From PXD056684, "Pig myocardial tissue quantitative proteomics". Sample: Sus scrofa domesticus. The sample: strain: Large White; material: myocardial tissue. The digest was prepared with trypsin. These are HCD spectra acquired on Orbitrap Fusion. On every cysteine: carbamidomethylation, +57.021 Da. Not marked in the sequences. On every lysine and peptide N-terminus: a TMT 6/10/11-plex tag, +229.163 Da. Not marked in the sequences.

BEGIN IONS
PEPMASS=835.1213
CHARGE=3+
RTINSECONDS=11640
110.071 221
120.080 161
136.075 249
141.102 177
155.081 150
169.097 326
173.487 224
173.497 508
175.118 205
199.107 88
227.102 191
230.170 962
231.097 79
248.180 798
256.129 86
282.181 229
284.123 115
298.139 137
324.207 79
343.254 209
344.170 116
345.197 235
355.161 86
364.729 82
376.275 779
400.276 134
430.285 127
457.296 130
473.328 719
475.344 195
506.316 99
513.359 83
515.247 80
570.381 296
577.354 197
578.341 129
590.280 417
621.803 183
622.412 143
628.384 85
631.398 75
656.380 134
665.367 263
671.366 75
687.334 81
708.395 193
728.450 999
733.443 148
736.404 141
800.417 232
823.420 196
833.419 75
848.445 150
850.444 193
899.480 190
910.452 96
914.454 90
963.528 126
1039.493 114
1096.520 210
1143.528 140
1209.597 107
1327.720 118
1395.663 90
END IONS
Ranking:
1. IYAMN(deam)SEGIGEPALVPGTPK - 99%
Formula: C107[13C]8H185N23[15N]2O34S; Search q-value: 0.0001; Neutral mass: 2502.342 Da; Residues the ladder does not order: G10-E11, P12-V15, G17-T18
Annotated peaks: imm Y 136.075; tag ion 230.170; internal-PGT 256.129; internal-PAL 282.181; internal-GEP 284.123; internal-EPA 298.139; b1 343.254; internal-GEPA 355.161; y5++ 364.729; y1 376.275; y2 473.328; b2 506.316; b3 577.354; y4 631.398; b4 708.395; y5 728.450; b5 823.420; b6 910.452; b7 1039.493; b8 1096.520; b9 1209.597; b11 1395.663